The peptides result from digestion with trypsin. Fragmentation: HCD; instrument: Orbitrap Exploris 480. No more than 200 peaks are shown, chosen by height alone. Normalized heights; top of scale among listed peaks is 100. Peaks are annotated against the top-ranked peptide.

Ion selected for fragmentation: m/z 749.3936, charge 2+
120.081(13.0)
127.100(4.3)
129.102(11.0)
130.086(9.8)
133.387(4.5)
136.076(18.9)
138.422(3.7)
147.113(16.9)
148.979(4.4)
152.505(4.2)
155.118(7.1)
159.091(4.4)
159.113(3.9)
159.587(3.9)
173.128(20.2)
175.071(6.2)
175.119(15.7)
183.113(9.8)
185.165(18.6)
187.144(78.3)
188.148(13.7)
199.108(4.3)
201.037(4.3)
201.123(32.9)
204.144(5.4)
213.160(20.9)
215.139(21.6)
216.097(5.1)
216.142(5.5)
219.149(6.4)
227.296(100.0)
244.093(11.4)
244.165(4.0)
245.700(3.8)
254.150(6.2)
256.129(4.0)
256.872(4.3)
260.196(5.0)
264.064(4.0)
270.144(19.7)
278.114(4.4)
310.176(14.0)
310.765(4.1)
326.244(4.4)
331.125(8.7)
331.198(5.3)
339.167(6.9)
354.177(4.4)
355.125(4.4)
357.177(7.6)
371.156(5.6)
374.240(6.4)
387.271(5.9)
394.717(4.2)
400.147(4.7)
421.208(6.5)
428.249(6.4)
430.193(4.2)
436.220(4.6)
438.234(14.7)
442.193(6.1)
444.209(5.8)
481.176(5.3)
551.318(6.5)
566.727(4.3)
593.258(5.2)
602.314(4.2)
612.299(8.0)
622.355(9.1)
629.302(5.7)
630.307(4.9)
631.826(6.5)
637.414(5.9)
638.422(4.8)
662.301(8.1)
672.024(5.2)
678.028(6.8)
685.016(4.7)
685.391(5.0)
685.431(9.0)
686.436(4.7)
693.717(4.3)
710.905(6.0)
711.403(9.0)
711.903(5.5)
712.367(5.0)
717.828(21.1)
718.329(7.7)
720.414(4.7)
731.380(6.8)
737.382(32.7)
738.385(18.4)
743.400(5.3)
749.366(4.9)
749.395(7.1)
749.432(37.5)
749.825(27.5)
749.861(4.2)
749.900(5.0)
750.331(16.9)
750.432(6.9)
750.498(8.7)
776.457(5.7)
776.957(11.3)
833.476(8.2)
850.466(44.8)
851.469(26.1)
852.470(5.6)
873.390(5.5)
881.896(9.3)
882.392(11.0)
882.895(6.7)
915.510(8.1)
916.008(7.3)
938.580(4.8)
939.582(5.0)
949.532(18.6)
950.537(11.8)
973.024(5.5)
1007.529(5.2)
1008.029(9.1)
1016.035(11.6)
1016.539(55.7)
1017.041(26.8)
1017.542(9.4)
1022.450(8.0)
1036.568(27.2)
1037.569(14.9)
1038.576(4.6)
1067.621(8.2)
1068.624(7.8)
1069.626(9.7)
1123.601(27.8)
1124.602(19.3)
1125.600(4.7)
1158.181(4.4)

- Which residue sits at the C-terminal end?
  It is lysine (K).

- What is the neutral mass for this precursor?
  1496.773 Da, the result of (m/z minus 1.00728) times 2.

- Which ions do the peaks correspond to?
  147.113 (y1 +K); 310.176 (y2 +Y); 438.234 (y3 +Q); 551.318 (y4 +L); 622.355 (y5 +A); 737.382 (y6 +D); 850.466 (y7 +I); 949.532 (y8 +V); 1036.568 (y9 +S); 1123.601 (y10 +S); 201.123 (b2 +LS); 129.102 (y1-18); 130.086 (y1-17); 421.208 (y3-17); 183.113 (b2-18); 270.144 (b3-18); 357.177 (b4-18); 444.209 (b5-18); 743.400 (b8-18); 173.128 (a2); 749.395 (parent^2); 136.076 (immonium Y); 738.385 (y6 13C); 851.469 (y7 13C); 852.470 (y7 13C2); 950.537 (y8 13C); 1037.569 (y9 13C); 1038.576 (y9 13C2); 1124.602 (y10 13C); 1125.600 (y10 13C2)

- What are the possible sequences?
  #1 LSSSSSVIDALQYK | 99%

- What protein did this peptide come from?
  Apolipoprotein B-100 (APOB, P04114), residues 3367 to 3380.

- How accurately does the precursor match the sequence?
  The m/z should be 749.3934 in theory, so the error is +0.3 ppm.

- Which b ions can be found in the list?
  b2.